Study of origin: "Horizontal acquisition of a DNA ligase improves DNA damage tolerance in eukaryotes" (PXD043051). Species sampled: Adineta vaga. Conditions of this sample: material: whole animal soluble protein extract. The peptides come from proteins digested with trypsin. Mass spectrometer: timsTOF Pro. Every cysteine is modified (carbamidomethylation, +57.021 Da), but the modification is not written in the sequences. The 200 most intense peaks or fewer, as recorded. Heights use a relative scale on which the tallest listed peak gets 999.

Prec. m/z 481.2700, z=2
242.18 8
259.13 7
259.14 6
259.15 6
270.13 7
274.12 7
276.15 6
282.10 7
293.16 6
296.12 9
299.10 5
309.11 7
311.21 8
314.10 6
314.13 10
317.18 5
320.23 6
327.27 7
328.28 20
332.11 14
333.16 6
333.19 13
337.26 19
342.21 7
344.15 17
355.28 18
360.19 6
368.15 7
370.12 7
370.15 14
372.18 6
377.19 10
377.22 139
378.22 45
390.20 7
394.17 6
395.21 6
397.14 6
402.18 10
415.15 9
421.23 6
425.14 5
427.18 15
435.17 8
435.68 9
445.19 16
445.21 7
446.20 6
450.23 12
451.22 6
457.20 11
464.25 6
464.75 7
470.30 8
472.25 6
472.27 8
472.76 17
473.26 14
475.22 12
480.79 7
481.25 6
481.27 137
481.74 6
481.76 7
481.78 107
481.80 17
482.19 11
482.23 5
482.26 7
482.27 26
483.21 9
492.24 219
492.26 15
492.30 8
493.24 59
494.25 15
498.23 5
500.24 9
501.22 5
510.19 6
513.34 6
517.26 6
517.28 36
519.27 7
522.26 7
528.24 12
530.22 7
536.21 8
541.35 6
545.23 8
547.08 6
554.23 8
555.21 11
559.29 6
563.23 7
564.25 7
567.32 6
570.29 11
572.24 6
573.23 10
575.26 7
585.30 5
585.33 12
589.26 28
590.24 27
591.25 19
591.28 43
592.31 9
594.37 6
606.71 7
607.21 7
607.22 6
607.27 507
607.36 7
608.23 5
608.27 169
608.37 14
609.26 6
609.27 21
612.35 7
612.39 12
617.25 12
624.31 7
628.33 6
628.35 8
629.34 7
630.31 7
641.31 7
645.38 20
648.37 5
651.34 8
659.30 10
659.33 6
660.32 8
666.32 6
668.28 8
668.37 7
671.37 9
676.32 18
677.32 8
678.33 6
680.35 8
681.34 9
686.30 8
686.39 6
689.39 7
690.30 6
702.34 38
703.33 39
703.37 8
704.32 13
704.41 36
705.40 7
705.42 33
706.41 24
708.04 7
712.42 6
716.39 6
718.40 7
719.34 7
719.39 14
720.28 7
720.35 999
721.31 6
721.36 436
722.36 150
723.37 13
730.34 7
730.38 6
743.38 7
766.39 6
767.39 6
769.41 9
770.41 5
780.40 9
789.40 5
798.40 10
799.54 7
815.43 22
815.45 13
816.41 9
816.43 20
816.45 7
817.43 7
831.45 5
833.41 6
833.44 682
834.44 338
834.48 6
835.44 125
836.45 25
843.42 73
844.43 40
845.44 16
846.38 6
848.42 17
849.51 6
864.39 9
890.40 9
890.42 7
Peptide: KLIDDTTR (prob. 99%)
Mods: none
Monoisotopic mass: 960.5240 Da
Mass error: +1.5 ppm
Intensity explained: 76%
Backbone bonds with an ion: 5 of 7
Precursor neutral mass: 960.525 Da
Fragment matches:
720.35  y6
833.44  y7
607.27  y5
721.36  y6 isotope
834.44  y7 isotope
492.24  y4
608.27  y5 isotope
722.36  y6 2nd isotope
377.22  y3
481.27  precursor^2+
835.44  y7 2nd isotope
481.78  precursor^2+ isotope
493.24  y4 isotope
378.22  y3 isotope
703.33  y6-NH3
702.34  y6-H2O
589.26  y5-H2O
590.24  y5-NH3
836.45  y7 3rd isotope
815.43  y7-H2O
609.27  y5 2nd isotope
816.43  y7-H2O isotope
337.26  b3-H2O
591.25  y5-NH3 isotope
355.28  b3
472.76  precursor-NH3^2+
344.15  internal IDD
445.19  internal IDDT
473.26  precursor-NH3^2+ isotope
332.11  internal DDT
723.37  y6 3rd isotope
475.22  y4-NH3
585.33  b5
816.41  y7-NH3
769.41  b7-H2O
242.18  b2
470.30  b4
472.27  precursor-H2O^2+
668.37  b6-H2O
817.43  y7-H2O 2nd isotope
446.20  internal IDDT isotope
314.10  internal DDT-H2O
360.19  y3-NH3
259.14  y2-NH3
567.32  b5-H2O
770.41  b7-H2O isotope